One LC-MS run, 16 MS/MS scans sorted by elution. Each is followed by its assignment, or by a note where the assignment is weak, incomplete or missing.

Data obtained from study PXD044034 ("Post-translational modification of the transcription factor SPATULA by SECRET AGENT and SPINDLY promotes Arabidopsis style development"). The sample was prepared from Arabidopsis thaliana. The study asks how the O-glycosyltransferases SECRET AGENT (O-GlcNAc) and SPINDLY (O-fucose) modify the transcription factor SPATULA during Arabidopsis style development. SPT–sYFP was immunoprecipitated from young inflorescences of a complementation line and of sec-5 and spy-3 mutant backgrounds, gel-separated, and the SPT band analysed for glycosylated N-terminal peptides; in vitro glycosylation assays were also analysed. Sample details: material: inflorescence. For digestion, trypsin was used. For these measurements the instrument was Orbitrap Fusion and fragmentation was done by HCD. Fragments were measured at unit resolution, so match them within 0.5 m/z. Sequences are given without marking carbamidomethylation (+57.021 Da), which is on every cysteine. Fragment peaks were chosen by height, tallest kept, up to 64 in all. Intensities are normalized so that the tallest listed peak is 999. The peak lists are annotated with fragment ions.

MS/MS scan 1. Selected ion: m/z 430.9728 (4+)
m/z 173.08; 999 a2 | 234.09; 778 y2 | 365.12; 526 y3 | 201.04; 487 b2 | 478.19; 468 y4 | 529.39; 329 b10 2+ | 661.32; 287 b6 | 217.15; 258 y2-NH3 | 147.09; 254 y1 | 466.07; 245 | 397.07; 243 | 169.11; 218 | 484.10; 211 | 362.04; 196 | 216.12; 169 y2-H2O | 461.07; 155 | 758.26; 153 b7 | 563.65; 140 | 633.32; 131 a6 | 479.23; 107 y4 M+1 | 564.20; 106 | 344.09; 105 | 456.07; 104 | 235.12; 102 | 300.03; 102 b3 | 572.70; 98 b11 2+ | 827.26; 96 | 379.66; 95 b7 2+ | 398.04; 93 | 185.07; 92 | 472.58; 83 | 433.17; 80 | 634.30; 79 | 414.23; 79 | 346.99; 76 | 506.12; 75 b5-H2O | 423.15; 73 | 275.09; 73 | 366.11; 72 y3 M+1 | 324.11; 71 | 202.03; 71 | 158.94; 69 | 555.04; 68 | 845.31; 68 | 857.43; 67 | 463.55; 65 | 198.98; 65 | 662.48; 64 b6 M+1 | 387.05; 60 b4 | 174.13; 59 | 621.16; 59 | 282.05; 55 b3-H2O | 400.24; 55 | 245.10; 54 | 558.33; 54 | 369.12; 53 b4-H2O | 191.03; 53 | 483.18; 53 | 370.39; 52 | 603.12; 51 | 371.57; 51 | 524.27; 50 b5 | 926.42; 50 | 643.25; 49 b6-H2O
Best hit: SLVSHHPPSDSVLMSK
Probability: 99%
Calculated mass: 1719.8614 Da | Precursor mass error: +0.4 ppm | Intensity explained: 60% | Neutral mass: 1719.862 Da

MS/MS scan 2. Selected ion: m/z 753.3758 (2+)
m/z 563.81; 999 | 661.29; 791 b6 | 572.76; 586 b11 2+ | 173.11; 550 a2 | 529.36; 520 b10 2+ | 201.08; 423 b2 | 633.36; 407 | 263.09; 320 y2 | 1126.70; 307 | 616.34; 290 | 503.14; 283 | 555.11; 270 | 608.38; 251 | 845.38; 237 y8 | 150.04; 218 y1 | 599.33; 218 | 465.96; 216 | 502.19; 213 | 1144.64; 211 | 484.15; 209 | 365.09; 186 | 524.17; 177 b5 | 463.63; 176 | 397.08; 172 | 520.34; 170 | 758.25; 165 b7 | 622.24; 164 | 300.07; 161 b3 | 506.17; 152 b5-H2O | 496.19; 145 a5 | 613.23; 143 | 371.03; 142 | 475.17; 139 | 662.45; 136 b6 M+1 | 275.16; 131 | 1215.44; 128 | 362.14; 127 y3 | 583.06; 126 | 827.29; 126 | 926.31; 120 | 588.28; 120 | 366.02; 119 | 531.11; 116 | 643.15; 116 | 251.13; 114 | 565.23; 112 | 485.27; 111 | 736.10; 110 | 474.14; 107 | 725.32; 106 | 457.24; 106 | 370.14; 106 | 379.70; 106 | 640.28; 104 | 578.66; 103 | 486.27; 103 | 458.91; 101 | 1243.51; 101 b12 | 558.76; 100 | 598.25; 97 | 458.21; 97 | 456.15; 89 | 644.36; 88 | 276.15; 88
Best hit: SLVSHHPPSDSVLM
Probability: 99%
Calculated mass: 1504.7344 Da | Precursor mass error: +1.7 ppm | Intensity explained: 37% | Neutral mass: 1504.737 Da | Cleavage: one end was not made by the enzyme

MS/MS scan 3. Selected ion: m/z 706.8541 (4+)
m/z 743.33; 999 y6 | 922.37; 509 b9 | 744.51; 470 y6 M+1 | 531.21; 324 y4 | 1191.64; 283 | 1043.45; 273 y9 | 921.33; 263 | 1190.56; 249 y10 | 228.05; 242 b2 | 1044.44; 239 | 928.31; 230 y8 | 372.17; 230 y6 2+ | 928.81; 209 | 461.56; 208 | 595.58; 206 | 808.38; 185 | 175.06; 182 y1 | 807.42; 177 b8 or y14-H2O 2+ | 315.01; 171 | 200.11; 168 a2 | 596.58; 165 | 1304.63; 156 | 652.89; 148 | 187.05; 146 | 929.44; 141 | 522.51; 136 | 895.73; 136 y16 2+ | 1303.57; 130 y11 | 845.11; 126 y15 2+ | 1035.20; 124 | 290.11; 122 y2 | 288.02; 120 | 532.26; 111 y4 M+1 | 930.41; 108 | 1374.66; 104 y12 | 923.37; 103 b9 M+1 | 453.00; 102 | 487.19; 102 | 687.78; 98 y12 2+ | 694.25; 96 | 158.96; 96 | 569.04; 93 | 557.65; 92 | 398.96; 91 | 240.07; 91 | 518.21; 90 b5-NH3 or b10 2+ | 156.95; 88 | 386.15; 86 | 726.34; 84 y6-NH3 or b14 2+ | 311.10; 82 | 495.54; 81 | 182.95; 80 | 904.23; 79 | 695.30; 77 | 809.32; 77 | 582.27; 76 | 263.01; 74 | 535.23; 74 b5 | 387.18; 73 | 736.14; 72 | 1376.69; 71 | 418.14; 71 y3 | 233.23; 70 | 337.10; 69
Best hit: LNIGHSNAN(deam)ITGEQALFDGQPDLKDR
Probability: 40%
Lower-ranked matches: LNIGHSN(deam)ANITGEQALFDGQPDLKDR (30%); LNIGHSNANITGEQALFDGQPDLKDR with an M+1 precursor (20%)
Neutral mass: 2823.387 Da

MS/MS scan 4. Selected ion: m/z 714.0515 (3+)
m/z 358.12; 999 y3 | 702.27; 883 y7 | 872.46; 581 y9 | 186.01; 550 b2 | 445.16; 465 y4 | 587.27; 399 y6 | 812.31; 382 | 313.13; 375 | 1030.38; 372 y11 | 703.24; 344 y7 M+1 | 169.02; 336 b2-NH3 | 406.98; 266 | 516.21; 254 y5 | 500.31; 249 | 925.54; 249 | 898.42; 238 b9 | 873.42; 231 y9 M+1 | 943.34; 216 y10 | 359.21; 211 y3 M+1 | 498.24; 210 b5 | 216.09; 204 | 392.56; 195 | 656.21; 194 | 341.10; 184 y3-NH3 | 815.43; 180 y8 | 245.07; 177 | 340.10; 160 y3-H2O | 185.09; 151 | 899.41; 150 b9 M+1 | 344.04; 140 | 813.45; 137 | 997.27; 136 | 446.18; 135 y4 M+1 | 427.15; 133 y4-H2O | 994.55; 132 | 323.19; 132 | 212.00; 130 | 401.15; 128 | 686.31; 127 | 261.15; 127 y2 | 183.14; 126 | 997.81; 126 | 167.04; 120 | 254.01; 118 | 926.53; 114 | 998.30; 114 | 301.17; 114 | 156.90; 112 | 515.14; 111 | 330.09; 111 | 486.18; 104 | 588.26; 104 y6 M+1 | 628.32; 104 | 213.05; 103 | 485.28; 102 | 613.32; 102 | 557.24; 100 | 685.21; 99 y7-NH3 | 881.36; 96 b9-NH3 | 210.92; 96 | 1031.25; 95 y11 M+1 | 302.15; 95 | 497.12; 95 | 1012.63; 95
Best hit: GQPSKPFVGVLSAGIN(deam)AASPNK
Probability: 98%
Calculated mass: 2139.1324 Da | Precursor mass error: +0.1 ppm | Intensity explained: 58% | Protein match: Maltose/maltodextrin-binding periplasmic protein (malE, P0AEX9) | Neutral mass: 2139.133 Da

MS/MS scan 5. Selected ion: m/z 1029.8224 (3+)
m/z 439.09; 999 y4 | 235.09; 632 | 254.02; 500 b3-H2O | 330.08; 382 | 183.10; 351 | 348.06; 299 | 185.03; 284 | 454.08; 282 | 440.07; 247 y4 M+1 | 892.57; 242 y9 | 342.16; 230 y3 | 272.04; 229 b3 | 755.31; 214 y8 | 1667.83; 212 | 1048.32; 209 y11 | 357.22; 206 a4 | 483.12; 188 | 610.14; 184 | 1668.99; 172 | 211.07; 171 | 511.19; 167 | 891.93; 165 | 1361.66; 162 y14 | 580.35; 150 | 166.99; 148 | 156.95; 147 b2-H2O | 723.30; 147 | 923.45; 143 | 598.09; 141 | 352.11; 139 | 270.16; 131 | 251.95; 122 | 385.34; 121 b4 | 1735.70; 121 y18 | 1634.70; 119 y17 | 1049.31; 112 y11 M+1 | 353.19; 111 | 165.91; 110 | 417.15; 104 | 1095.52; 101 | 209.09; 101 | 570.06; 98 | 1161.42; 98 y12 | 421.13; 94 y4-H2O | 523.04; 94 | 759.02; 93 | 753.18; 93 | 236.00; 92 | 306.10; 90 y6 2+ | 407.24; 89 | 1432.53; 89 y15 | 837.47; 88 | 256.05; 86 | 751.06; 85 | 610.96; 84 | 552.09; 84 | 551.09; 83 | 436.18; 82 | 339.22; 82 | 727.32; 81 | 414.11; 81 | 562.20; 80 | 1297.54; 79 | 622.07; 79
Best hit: SSPLPSYYSPATTTTTASLIGVHGSGDPHAD
Probability: 90%
Calculated mass: 3086.4469 Da | Precursor mass error: -0.5 ppm | Intensity explained: 38% | Neutral mass: 3086.445 Da | Cleavage: one end was not made by the enzyme

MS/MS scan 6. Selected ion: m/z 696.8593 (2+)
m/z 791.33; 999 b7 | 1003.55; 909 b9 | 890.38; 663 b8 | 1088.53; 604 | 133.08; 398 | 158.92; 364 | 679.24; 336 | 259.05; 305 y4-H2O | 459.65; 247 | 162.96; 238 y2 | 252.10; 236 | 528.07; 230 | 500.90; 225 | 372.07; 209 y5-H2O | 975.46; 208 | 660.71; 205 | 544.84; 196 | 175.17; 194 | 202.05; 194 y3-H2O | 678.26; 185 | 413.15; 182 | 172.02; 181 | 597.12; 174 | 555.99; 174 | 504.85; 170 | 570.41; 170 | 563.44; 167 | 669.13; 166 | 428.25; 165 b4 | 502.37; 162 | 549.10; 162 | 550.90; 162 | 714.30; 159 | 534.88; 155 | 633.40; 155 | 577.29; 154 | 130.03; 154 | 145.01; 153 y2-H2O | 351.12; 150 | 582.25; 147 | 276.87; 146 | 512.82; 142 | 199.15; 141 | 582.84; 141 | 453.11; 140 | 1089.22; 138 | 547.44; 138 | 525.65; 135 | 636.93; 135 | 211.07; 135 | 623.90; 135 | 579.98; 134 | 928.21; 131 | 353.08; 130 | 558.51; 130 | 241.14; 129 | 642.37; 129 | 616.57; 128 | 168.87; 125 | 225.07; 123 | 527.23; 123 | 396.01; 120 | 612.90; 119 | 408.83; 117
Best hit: RVGDFSEVLIGGGS
Probability: 75%
Neutral mass: 1391.704 Da

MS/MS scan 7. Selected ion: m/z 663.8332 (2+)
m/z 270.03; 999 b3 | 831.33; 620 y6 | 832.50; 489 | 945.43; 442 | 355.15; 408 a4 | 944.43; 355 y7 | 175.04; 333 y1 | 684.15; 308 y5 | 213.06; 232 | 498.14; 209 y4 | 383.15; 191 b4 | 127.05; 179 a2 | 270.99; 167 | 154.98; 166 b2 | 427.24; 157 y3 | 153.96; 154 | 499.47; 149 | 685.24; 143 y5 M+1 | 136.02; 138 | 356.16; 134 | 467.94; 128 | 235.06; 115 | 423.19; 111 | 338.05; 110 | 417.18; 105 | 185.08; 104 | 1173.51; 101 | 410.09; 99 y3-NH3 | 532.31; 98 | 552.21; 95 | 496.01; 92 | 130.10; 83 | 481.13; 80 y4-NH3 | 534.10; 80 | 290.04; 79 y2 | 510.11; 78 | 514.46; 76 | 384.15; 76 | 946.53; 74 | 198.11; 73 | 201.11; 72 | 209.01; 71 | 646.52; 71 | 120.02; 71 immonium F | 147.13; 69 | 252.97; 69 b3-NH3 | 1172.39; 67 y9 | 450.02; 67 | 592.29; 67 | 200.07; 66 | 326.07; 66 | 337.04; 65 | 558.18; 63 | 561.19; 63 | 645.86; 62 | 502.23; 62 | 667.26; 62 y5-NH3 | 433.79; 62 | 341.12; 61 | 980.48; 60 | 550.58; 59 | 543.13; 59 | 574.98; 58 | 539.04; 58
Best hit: GPDIIFWAHDR
Probability: 99%
Calculated mass: 1325.6517 Da | Precursor mass error: +0.1 ppm | Intensity explained: 49% | Protein match: Maltose/maltodextrin-binding periplasmic protein (malE, P0AEX9) | Neutral mass: 1325.652 Da | Cleavage: one end was not made by the enzyme

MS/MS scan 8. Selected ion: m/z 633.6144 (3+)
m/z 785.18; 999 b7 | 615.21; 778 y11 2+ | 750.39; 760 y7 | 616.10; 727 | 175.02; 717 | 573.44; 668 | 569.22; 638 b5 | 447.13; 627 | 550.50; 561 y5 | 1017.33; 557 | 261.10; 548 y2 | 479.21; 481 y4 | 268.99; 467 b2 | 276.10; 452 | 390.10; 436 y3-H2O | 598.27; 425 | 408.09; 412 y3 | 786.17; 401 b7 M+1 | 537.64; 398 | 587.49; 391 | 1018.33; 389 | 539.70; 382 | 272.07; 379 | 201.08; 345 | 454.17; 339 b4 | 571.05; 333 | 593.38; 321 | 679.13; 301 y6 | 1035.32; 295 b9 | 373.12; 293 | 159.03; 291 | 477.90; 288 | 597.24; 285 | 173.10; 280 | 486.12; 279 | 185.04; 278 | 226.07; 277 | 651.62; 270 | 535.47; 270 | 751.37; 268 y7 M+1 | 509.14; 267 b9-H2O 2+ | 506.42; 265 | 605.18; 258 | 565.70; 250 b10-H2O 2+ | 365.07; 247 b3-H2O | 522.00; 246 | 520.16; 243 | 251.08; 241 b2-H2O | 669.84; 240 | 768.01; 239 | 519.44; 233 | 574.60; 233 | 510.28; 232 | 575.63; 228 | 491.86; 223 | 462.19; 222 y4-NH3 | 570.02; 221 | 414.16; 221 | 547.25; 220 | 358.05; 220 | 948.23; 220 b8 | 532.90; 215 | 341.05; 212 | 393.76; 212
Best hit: HMNADTDYSIAEAAFNK with an M+1 precursor
Probability: 65%
Neutral mass: 1897.821 Da (M+1 peak)

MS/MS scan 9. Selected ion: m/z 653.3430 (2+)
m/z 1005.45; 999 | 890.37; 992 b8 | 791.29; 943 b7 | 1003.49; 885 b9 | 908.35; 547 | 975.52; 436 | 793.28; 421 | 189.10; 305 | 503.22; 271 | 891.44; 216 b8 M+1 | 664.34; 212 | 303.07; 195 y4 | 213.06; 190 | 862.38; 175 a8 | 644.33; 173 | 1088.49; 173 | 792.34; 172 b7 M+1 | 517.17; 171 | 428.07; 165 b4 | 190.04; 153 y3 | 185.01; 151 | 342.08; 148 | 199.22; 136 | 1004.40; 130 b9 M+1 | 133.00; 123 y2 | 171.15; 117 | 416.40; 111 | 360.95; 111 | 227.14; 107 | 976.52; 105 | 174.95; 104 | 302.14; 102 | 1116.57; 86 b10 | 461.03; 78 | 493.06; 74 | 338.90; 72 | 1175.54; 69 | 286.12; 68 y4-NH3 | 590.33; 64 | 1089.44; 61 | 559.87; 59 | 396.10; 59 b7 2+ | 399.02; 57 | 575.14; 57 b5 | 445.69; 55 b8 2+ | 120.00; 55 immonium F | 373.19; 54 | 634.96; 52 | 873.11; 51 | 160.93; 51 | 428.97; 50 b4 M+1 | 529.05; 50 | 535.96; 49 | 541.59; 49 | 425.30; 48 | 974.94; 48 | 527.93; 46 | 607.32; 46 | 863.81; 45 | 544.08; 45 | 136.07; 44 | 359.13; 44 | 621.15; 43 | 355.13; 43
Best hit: RVGDFSEVLIGGG
Probability: 99%
Calculated mass: 1304.6725 Da | Precursor mass error: -0.8 ppm | Intensity explained: 42% | Neutral mass: 1304.671 Da | Cleavage: one end was not made by the enzyme

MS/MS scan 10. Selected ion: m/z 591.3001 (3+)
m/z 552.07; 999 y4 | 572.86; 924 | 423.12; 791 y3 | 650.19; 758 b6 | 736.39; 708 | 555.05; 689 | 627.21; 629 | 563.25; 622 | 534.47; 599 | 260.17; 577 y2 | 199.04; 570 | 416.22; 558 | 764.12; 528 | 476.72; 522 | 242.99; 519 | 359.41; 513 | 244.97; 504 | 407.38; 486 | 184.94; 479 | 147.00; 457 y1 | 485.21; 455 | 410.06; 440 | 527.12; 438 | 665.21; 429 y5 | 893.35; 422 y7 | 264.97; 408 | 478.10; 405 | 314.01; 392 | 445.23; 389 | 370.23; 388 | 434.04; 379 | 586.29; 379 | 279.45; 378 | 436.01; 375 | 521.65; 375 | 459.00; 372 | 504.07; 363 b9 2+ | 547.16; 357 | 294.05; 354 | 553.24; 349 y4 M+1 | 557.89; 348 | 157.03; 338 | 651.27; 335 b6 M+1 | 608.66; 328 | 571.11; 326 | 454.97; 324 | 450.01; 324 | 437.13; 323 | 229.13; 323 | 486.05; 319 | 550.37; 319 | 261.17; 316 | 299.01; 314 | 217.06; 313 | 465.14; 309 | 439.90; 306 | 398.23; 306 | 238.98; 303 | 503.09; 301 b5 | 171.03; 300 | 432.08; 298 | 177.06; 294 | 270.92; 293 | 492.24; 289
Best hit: TDKASM(ox)LDEVIEYLK with an M+1 precursor
Probability: 99%
Calculated mass: 1769.8757 Da | Intensity explained: 21% | Neutral mass: 1770.878 Da (M+1 peak)

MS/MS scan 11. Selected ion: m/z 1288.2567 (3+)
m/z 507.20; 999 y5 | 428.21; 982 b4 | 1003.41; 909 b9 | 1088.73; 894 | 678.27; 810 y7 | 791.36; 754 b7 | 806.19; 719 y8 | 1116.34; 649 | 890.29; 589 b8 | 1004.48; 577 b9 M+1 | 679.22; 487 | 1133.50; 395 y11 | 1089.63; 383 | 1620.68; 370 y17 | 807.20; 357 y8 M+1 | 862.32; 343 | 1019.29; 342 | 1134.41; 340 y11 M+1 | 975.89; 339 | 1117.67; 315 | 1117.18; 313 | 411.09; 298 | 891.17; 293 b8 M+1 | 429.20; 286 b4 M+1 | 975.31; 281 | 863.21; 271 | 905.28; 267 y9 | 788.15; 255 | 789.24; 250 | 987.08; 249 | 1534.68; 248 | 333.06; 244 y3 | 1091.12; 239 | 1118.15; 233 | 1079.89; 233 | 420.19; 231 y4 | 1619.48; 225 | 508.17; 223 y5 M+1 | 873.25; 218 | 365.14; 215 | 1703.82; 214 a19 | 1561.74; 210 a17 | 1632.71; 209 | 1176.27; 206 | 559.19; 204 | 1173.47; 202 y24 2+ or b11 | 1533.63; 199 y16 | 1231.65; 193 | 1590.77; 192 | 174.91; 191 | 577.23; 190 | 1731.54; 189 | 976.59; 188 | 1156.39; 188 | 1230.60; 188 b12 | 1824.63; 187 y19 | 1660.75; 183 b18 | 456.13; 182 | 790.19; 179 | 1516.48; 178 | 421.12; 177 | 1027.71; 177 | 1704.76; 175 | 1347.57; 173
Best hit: RVGDFSEVLIGGGSGSAAACFGFSGGGNN(deam)NNVQGNSSGTR
Probability: 45%
Lower-ranked matches: RVGDFSEVLIGGGSGSAAACFGFSGGGNNN(deam)NVQGNSSGTR (25%); RVGDFSEVLIGGGSGSAAACFGFSGGGN(deam)NNNVQGNSSGTR (10%); RVGDFSEVLIGGGSGSAAACFGFSGGGNNNN(deam)VQGNSSGTR (10%)
The site of the modification is ambiguous.
Neutral mass: 3861.748 Da

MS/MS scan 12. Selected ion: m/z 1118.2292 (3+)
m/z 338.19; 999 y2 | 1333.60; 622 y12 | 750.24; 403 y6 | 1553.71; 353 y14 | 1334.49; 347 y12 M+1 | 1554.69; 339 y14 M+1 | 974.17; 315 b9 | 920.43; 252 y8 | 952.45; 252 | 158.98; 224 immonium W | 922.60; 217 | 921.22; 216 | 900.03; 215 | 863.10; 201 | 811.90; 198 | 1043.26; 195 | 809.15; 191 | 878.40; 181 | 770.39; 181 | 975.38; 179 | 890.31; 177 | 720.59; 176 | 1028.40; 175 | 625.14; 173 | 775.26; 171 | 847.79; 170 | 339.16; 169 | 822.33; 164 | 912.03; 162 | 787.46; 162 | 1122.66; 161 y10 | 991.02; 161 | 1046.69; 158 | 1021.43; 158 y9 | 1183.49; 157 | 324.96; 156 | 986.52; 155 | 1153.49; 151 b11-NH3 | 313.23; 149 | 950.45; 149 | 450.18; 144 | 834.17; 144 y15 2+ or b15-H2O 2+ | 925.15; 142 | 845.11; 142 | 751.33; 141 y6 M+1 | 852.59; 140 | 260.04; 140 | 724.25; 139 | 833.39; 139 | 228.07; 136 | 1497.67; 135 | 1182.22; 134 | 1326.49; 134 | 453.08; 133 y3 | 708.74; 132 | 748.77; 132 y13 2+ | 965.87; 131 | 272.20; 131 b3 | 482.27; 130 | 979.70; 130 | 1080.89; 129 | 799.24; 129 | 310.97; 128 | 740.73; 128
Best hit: LGTM(ox)ACRPAPVQVTWIGYPNTTGLPTVDYR with an M+2 precursor
Probability: 90%
Calculated mass: 3349.6588 Da | Intensity explained: 40% | Neutral mass: 3351.666 Da (M+2 peak)

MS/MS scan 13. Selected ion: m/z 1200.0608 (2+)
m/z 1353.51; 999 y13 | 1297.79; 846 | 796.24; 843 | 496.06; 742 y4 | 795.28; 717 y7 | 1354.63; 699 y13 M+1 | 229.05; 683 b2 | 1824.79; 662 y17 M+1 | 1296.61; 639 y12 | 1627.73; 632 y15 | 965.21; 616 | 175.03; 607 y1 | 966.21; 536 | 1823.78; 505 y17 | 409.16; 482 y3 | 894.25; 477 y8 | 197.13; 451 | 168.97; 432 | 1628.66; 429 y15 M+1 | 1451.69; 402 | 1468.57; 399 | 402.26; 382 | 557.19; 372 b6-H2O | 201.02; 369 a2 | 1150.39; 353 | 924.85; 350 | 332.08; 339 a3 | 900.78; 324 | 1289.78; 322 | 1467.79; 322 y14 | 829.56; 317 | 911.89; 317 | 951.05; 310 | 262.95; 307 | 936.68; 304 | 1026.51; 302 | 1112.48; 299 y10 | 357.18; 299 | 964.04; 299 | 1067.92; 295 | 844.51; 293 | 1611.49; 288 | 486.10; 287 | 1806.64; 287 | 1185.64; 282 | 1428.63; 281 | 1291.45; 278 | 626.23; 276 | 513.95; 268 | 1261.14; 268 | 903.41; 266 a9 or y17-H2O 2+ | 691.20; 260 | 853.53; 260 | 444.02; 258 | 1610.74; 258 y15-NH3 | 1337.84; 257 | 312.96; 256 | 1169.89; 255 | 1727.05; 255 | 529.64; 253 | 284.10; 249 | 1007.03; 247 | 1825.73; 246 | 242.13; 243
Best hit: DLMAGSPVCNGPSFAVGLESAYR with an M+1 precursor
Probability: 85%
Lower-ranked matches: DLMAGSPVCN(deam)GPSFAVGLESAYR (10%)
The 1 Da shift has two readings: isotope or deamidation.
Calculated mass: 2397.1093 Da | Intensity explained: 41% | Neutral mass: 2398.107 Da (M+1 peak)

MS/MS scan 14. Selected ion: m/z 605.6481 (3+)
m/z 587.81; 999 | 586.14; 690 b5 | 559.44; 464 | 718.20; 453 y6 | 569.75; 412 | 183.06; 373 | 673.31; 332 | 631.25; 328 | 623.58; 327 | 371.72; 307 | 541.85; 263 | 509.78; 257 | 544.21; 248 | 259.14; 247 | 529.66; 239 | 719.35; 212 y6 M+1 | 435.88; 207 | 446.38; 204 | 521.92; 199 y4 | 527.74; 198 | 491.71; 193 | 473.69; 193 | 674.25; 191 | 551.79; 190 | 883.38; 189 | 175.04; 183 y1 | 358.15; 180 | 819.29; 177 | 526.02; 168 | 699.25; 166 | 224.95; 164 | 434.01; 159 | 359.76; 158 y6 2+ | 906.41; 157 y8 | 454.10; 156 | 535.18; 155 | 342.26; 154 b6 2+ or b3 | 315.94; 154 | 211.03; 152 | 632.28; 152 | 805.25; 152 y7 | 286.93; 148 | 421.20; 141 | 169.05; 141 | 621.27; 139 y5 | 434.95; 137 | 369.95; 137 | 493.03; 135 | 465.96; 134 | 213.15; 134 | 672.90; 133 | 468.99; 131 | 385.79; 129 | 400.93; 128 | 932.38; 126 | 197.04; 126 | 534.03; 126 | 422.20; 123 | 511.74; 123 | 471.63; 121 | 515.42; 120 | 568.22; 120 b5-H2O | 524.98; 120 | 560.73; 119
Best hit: HFGPFPLLTSPVEMSR
Probability: 99%
Calculated mass: 1813.9185 Da | Precursor mass error: +2.2 ppm | Intensity explained: 19% | Neutral mass: 1813.922 Da | Cleavage: one end was not made by the enzyme

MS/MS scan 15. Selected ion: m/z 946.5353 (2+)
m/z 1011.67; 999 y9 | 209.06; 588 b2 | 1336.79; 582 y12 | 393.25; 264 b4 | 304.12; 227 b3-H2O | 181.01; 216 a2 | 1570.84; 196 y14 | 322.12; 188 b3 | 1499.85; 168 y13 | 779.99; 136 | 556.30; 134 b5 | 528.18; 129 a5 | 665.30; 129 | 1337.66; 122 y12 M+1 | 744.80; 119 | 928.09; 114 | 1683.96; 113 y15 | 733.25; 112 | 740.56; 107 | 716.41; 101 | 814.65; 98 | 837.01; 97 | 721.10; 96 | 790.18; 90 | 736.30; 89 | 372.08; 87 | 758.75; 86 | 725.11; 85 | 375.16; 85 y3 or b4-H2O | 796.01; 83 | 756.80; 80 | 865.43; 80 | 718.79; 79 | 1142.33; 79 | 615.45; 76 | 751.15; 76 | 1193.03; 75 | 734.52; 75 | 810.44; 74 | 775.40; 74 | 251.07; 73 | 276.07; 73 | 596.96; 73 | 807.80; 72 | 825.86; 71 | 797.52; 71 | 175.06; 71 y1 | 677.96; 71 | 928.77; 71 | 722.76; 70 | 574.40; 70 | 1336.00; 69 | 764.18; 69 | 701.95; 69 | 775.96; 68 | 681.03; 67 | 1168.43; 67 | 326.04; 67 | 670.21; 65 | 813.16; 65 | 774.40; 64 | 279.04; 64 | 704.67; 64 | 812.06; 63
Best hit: HAIAYPIDPILALEISR
Probability: 90%
Calculated mass: 1891.0567 Da | Precursor mass error: -0.4 ppm | Intensity explained: 51% | Neutral mass: 1891.056 Da | Cleavage: one end was not made by the enzyme

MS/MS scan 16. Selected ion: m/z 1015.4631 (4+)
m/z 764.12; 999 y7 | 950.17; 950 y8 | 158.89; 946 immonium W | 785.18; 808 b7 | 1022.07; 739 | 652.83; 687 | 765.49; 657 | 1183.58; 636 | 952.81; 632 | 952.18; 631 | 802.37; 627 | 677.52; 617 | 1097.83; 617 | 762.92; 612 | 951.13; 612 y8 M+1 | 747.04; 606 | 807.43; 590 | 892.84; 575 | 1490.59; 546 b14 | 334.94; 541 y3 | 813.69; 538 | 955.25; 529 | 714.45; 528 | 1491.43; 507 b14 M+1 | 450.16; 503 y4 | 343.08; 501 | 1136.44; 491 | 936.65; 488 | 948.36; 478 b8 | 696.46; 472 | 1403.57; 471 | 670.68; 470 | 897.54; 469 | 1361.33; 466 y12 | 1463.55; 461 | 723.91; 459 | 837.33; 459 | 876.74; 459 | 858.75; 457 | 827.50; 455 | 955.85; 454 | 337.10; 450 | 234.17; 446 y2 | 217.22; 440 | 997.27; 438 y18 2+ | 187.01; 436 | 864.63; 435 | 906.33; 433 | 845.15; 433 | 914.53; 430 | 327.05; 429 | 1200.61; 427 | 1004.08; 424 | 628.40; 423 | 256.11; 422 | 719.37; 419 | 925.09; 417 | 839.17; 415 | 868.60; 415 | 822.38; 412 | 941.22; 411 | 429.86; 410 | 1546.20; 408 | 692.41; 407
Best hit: HMNADTDYSIAEAAFNKGETAMTINGPWAWSNIDTSK with an M+1 precursor
Probability: 45%
Lower-ranked matches: HMNADTDYSIAEAAFNKGETAMTIN(deam)GPWAWSNIDTSK (20%)
Neutral mass: 4057.823 Da (M+1 peak)